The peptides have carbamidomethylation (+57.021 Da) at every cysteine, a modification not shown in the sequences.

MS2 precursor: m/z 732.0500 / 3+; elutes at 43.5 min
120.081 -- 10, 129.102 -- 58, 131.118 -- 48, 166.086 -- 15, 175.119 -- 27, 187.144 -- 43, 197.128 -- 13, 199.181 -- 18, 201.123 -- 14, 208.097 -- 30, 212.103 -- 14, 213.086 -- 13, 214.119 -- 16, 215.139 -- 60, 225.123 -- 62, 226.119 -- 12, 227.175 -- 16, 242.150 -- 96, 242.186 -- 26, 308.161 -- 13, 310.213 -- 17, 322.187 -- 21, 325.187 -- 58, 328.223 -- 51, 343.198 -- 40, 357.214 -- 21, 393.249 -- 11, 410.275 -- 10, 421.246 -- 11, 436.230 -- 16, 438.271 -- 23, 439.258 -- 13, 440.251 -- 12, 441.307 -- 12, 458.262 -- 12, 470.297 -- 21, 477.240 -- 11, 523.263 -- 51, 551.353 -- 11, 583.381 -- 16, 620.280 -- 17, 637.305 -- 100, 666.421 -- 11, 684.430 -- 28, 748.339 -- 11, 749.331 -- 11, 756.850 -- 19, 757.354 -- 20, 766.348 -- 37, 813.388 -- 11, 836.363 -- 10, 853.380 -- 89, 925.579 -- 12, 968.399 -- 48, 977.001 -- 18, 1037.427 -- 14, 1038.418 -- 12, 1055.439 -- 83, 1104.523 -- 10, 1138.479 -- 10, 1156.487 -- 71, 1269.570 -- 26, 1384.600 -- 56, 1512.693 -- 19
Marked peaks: 120.081 -> imm. F; 175.119 -> y1+; 187.144 -> int. TI-CO; 197.128 -> int. TI-H2O; 199.181 -> int. II-CO; 215.139 -> int. TI; 225.123 -> b2-NH3+; 227.175 -> int. II; 242.150 -> b2+; 242.186 -> int. LK; 310.213 -> int. TII-H2O; 322.187 -> y2+; 325.187 -> b3-H2O+; 328.223 -> int. TII; 343.198 -> b3+; 357.214 -> int. LKD; 436.230 -> y3+; 438.271 -> b4-H2O+; 439.258 -> b4-NH3+; 441.307 -> int. TIIL; 458.262 -> int. KDIT; 470.297 -> int. ILKD; 523.263 -> y4+; 551.353 -> b5-H2O+; 620.280 -> y5-NH3+; 637.305 -> y5+; 748.339 -> y6-H2O+; 756.850 -> y13++; 757.354 -> y13++ M+1; 766.348 -> y6+; 813.388 -> y14++; 853.380 -> y7+; 925.579 -> b8+; 968.399 -> y8+; 977.001 -> y17++; 1037.427 -> y9-H2O+; 1038.418 -> y9-NH3+; 1055.439 -> y9+; 1138.479 -> y10-H2O+; 1156.487 -> y10+; 1269.570 -> y11+; 1384.600 -> y12+; 1512.693 -> y13+
Possible peptides:
1. IQTIILKDITSDSENSNFR	0.99
Mods: none | Monoisotopic mass: 2193.1277 Da | Intensity explained: 79% | Bond coverage: 16 of 18 | Taxon: Homo sapiens | Precursor neutral mass: 2193.128 Da

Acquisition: Sampled organism(s): Homo sapiens. Proteins were proteolysed with trypsin. For these spectra the fragmentation method was HCD.